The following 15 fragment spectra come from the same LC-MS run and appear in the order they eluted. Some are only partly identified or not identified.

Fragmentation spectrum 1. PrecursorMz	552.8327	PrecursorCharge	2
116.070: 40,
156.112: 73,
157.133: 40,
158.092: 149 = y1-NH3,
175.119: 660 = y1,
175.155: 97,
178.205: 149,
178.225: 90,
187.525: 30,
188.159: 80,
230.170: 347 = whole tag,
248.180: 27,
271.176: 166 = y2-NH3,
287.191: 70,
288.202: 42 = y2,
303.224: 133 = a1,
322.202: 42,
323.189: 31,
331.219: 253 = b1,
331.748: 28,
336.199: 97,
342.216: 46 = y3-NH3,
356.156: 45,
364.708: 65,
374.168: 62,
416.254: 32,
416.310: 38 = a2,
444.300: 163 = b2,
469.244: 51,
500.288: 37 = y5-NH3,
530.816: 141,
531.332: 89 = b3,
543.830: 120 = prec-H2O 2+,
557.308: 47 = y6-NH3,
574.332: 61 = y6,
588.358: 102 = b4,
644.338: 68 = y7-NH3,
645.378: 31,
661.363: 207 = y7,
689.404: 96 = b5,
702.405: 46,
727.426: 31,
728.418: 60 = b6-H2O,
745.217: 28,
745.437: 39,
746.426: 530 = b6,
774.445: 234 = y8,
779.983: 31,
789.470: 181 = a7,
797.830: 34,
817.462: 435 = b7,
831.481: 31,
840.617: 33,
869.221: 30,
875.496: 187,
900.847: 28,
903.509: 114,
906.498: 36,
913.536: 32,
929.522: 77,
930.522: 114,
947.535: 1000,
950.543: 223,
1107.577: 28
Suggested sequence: (tmt)-TISGTGALR
Conf.: confident
Source protein: Aspartate aminotransferase, mitochondrial (Got2, P05202)
Protein positions: 131-139
Precursor neutral mass: 1103.651 Da
Order not shown by the fragments: none

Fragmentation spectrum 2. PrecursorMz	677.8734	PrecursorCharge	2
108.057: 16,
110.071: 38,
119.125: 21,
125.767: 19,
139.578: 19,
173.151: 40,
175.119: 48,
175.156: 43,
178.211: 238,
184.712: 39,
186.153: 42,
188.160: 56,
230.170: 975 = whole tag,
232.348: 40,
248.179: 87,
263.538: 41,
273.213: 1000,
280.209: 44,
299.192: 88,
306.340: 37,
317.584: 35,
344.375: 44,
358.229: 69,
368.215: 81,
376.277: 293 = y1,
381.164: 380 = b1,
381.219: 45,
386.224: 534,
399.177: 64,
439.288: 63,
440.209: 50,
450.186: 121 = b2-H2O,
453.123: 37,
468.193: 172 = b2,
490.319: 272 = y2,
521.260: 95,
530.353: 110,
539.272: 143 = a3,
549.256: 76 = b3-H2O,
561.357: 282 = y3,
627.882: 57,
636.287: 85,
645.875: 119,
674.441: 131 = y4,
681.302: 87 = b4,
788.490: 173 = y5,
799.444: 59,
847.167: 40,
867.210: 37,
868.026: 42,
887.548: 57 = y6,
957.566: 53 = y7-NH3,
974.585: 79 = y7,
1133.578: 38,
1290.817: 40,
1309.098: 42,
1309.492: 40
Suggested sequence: (tmt)-C(triox)SVNLANK(tmt)
Conf.: probable
Precursor neutral mass: 1353.732 Da
Order not shown by the fragments: none

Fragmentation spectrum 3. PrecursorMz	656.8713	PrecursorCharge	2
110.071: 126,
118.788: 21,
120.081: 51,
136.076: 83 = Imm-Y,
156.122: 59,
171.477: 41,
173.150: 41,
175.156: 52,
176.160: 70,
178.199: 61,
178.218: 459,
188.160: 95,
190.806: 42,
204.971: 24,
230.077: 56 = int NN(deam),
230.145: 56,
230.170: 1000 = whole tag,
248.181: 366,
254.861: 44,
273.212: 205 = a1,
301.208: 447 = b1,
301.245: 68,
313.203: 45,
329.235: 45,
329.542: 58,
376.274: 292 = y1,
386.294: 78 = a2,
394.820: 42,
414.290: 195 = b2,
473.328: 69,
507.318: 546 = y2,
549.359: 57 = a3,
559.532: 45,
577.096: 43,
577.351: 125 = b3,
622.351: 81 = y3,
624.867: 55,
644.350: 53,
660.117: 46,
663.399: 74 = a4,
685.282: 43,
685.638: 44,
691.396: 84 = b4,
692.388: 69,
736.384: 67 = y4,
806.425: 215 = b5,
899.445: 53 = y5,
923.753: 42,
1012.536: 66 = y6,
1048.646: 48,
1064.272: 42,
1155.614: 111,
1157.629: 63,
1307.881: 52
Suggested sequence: (tmt)-AIYNN(deam)MK(tmt)
Conf.: confident
Precursor neutral mass: 1311.728 Da
Order not shown by the fragments: none

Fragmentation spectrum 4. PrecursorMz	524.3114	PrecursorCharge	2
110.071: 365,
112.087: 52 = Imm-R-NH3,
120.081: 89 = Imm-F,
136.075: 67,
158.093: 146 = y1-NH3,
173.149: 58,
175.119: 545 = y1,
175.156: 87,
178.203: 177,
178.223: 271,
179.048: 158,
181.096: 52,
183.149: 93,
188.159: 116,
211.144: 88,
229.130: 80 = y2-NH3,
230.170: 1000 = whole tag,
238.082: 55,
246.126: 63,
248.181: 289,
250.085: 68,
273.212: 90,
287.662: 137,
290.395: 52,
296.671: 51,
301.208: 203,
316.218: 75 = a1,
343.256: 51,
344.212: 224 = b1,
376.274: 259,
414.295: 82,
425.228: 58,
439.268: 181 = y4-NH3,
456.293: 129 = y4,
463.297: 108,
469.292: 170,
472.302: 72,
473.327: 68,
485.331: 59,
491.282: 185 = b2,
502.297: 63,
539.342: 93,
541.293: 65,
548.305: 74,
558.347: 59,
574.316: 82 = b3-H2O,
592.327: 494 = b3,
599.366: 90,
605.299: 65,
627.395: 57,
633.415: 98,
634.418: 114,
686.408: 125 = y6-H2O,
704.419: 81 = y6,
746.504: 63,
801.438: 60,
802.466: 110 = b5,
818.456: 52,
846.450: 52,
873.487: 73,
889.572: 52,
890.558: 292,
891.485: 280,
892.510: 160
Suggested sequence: (tmt)-NFTPLAR
Conf.: probable
Precursor neutral mass: 1046.608 Da
Order not shown by the fragments: P4-L5

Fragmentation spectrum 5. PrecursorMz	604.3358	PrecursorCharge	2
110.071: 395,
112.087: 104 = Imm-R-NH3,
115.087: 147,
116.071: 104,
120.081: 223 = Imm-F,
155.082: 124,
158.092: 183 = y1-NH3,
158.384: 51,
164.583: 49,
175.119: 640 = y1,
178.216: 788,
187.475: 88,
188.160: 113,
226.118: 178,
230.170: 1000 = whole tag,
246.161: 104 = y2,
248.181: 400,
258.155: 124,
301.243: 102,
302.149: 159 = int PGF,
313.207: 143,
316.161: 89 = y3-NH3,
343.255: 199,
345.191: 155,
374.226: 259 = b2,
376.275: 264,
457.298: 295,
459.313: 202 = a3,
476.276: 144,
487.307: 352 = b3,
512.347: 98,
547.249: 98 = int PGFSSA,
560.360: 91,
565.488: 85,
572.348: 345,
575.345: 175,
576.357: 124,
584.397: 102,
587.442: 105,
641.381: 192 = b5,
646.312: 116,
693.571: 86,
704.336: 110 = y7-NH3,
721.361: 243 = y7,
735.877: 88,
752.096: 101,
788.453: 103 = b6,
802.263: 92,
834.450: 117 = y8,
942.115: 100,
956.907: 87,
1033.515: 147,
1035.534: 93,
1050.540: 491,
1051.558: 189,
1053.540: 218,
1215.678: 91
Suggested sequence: (tmt)-GSLPGFSSAR
Conf.: confident
Source protein: Perilipin-4 (Plin4, O88492)
Protein positions: 24-33
Precursor neutral mass: 1206.657 Da
Order not shown by the fragments: G1-S2, P4-G5

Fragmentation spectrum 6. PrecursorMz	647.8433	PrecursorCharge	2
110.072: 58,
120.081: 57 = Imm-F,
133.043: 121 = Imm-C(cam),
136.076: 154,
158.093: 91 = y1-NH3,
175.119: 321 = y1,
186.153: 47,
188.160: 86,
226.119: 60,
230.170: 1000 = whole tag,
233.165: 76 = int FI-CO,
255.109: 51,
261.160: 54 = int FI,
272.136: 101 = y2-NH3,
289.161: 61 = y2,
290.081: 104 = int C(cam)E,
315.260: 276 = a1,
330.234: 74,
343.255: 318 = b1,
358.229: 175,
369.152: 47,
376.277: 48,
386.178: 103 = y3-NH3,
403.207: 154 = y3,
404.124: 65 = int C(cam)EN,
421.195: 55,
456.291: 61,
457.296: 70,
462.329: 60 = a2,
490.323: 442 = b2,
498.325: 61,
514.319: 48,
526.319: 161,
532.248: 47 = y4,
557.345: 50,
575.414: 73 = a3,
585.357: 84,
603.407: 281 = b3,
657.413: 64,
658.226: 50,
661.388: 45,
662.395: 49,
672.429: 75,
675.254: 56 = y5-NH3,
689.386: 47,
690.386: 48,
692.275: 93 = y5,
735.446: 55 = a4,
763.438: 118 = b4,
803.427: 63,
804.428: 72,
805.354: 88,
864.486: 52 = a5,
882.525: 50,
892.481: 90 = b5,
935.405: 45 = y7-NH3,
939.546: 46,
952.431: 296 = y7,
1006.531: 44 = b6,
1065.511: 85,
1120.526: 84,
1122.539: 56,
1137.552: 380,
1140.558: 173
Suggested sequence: (tmt)-IFIC(cam)ENNR
Conf.: confident
Source protein: Pyruvate dehydrogenase E1 component subunit alpha, somatic form, mitochondrial (Pdha1, P35486)
Protein positions: 219-226
Precursor neutral mass: 1293.672 Da
Order not shown by the fragments: none

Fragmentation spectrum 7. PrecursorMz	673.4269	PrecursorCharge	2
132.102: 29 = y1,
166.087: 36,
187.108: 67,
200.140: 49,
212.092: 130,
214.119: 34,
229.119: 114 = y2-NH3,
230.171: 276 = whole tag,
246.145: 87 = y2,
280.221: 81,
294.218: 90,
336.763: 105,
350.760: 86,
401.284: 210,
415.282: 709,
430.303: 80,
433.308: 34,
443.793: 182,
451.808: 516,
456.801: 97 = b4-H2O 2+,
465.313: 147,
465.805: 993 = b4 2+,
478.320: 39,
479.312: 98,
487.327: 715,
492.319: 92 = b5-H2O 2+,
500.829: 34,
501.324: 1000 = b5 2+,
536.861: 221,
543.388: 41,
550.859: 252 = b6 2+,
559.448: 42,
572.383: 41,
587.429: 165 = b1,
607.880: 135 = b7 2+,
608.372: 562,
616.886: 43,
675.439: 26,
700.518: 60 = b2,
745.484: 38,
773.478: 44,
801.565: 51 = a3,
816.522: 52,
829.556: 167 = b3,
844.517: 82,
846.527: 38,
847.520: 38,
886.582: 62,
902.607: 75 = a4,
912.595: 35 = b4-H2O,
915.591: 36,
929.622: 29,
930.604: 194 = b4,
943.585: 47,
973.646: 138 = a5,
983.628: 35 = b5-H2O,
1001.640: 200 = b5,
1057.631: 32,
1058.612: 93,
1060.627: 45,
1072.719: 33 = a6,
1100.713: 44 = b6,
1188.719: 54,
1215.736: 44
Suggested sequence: (tmt)-K(tmt)LETAVNL
Conf.: confident
Source protein: Non-selective voltage-gated ion channel VDAC1 (Vdac1, Q60932)
Protein positions: 214-221
Precursor neutral mass: 1344.839 Da
Order not shown by the fragments: none

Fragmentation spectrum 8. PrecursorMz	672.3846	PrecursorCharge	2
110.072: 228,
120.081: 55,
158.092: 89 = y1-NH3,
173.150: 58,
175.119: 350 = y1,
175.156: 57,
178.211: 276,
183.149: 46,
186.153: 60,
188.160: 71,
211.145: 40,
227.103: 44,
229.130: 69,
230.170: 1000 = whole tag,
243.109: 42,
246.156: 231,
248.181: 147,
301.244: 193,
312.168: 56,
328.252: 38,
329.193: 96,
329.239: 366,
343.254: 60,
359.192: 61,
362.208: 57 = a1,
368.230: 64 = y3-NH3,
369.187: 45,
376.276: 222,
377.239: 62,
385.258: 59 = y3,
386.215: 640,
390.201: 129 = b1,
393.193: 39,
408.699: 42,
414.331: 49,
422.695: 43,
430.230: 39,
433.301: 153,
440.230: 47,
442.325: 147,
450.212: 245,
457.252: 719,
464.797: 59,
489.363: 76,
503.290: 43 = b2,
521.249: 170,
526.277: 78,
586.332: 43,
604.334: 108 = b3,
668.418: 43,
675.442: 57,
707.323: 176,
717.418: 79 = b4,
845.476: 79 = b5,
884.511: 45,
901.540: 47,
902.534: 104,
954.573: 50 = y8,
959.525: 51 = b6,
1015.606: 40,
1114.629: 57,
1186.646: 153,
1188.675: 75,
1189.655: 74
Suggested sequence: (tmt)-C(cam)LTLQNPLR
Conf.: likely
Precursor neutral mass: 1342.755 Da

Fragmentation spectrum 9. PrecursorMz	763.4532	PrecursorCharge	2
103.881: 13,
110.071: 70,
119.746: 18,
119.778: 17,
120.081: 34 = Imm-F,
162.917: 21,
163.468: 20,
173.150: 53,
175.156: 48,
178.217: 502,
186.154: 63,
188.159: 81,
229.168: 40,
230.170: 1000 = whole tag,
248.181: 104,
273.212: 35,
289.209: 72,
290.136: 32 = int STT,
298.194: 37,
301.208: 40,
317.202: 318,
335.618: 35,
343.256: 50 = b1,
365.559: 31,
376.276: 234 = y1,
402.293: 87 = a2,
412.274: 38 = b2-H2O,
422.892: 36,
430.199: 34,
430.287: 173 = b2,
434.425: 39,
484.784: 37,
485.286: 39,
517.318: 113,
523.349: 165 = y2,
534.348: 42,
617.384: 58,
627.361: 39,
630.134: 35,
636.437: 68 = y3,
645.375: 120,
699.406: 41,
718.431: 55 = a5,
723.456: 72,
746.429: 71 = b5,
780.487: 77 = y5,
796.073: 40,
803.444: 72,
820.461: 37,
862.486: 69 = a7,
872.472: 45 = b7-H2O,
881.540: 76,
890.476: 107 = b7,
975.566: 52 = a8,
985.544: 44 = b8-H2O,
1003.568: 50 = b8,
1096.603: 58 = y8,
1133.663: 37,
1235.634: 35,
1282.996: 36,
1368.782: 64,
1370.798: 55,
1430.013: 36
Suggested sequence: (tmt)-LSTTNSGLFK(tmt)
Conf.: probable
Other contenders: (tmt)-LSTNTSGLFK(tmt) [unlikely]
The order of two neighbouring residues is in doubt.
Source protein: Calcium-binding and spermatid-specific protein 1 (Cabs1, Q8C633)
Protein positions: 371-380
Precursor neutral mass: 1524.892 Da
Order not shown by the fragments: T3-N5, S6-G7

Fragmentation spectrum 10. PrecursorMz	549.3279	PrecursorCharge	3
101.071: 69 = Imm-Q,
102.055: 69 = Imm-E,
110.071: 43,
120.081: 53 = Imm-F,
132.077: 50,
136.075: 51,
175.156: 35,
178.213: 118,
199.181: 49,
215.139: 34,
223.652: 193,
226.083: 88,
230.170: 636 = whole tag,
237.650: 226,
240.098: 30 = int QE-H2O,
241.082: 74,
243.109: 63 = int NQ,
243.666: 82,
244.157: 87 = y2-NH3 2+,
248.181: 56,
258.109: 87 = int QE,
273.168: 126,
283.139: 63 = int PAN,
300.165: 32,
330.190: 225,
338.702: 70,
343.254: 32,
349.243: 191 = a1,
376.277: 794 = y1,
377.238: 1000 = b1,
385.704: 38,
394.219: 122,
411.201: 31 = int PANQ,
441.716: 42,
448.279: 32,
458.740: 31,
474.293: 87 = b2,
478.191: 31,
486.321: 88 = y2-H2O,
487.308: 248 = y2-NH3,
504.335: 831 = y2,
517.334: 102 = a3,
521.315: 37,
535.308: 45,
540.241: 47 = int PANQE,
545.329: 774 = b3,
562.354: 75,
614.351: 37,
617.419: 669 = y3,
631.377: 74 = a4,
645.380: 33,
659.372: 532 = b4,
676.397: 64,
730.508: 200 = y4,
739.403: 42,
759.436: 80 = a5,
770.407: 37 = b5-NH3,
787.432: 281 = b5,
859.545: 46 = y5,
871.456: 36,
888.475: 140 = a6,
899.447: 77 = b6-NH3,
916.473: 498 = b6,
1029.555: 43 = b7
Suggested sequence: (tmt)-FPANQEILQK(tmt)
Conf.: confident
Source protein: Adenylosuccinate synthetase isozyme 1 (Adss1, P28650)
Protein positions: 389-398
Precursor neutral mass: 1644.962 Da
Order not shown by the fragments: none

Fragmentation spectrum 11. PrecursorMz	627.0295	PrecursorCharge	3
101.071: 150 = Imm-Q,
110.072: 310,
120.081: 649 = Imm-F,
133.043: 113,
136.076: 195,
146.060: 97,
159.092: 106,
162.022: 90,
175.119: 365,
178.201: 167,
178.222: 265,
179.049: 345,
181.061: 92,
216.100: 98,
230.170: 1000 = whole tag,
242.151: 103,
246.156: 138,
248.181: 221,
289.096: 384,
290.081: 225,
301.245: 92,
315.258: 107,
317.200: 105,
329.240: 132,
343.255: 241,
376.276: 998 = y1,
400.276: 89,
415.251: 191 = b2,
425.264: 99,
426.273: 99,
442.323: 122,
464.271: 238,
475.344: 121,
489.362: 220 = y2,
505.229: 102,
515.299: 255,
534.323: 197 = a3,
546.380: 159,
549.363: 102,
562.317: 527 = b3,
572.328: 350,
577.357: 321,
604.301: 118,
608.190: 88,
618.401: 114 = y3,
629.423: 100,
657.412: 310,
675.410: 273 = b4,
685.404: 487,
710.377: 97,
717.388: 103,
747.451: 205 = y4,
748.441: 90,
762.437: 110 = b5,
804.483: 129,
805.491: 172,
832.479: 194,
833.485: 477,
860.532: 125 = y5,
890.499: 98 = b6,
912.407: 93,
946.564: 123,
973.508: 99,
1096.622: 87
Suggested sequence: (tmt)-ANFLSQQLEEIK(tmt) selected as M+1
Conf.: confident
Source protein: Filamin-A-interacting protein 1 (Filip1, Q9CS72)
Protein positions: 674-685
Precursor neutral mass: 1878.067 Da (M+1 peak)
Order not shown by the fragments: A1-N2

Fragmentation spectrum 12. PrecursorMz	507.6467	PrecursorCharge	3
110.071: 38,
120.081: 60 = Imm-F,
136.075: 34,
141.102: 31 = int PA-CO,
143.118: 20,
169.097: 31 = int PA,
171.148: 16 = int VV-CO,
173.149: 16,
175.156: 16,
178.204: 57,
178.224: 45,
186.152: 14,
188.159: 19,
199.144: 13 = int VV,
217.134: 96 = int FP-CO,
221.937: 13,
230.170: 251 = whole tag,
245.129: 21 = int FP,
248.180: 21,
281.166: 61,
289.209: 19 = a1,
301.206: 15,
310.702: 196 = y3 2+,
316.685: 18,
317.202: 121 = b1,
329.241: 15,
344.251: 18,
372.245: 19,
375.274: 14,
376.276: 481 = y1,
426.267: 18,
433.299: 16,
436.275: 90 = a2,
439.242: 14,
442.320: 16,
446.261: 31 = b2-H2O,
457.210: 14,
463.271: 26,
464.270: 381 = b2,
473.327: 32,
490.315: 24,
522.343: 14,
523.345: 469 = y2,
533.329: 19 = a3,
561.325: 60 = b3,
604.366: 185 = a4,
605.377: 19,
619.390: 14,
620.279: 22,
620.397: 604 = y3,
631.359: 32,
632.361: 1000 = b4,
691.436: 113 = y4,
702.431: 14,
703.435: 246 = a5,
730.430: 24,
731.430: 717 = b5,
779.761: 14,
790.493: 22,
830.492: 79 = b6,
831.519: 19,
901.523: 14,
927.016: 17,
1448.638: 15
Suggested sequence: (tmt)-SFPAVVAPFK(tmt)
Conf.: confident
Source protein: Glycine--tRNA ligase (Gars1, Q9CZD3)
Protein positions: 596-605
Precursor neutral mass: 1519.918 Da
Order not shown by the fragments: none

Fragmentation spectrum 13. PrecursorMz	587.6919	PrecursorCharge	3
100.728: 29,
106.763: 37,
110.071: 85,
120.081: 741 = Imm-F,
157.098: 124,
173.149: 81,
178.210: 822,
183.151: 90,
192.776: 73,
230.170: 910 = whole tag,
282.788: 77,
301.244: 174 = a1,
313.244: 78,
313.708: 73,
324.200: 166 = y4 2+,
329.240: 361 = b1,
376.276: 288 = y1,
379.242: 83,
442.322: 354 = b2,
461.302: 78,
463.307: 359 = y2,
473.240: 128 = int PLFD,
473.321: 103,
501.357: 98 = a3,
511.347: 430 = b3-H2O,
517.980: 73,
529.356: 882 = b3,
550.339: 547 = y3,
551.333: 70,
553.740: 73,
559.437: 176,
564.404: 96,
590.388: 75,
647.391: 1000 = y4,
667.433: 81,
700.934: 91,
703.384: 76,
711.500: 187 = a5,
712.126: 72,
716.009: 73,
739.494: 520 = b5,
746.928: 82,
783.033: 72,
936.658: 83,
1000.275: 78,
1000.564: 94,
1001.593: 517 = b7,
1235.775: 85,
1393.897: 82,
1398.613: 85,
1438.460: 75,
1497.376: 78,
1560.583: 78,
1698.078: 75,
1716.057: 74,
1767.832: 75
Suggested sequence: (tmt)-VLSPLFDLPSSK(tmt)
Conf.: confident
Source protein: Protein phosphatase 1 regulatory subunit 3A (Ppp1r3a, Q99MR9)
Protein positions: 107-118
Precursor neutral mass: 1760.054 Da
Order not shown by the fragments: P4-L5, F6-D7

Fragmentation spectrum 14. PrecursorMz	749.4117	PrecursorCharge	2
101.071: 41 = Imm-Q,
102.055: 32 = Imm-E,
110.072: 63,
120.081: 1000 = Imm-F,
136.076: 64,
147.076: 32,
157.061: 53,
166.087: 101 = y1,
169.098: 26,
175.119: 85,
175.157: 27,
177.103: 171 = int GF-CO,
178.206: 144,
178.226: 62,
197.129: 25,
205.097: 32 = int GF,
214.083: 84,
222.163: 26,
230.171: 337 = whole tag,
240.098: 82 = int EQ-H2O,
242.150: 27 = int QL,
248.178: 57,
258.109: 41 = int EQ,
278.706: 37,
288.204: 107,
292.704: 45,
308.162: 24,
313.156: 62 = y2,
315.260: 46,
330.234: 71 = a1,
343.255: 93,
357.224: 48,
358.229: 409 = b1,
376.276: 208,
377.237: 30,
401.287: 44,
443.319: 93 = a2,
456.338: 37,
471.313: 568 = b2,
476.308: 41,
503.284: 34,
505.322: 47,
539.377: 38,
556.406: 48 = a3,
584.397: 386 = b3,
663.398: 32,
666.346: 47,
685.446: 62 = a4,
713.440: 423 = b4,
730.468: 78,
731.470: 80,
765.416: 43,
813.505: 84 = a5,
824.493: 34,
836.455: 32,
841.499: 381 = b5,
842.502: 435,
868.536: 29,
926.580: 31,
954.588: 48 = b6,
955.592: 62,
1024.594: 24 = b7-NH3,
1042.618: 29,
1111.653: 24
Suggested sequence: (tmt)-QIIEQLSSGFF
Conf.: confident
Precursor neutral mass: 1496.809 Da
Order not shown by the fragments: S7-G9

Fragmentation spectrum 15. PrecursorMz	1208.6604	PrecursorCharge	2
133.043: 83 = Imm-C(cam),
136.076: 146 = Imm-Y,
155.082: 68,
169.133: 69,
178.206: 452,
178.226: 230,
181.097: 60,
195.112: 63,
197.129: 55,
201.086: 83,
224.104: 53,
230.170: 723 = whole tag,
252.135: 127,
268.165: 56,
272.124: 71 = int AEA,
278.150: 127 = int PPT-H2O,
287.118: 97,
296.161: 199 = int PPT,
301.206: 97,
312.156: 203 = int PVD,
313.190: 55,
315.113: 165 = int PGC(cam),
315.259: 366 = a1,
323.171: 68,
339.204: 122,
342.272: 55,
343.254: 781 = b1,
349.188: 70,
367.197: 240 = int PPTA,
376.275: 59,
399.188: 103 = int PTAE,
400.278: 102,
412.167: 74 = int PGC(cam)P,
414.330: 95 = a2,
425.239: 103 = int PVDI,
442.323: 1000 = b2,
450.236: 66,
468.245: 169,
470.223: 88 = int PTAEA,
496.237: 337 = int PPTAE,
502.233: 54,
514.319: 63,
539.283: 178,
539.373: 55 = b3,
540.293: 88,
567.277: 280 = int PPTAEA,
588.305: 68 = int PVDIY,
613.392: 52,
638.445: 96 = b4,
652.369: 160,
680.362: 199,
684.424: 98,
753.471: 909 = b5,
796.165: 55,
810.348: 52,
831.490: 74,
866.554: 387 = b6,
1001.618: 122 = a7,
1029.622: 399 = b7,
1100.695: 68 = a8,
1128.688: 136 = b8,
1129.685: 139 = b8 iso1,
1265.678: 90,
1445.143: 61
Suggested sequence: (tmt)-IVPVDIYVPGC(cam)PPTAEALLY
Conf.: possible
Precursor neutral mass: 2415.306 Da

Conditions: Species: Mus musculus. The study asks what unique and redundant roles obscurin and its homolog Obsl1 play in skeletal muscle, using obscurin knockout, muscle-specific Obsl1 knockout and double knockout mice. Tibialis anterior and soleus muscle proteomes were compared between control and knockout genotypes using isobaric labelling with all genotypes multiplexed in one set per muscle. The sample: run type: fraction series; material: soleus muscle. The peptides come from proteins digested with trypsin. MS2 spectra: HCD, acquired on LTQ Orbitrap Elite.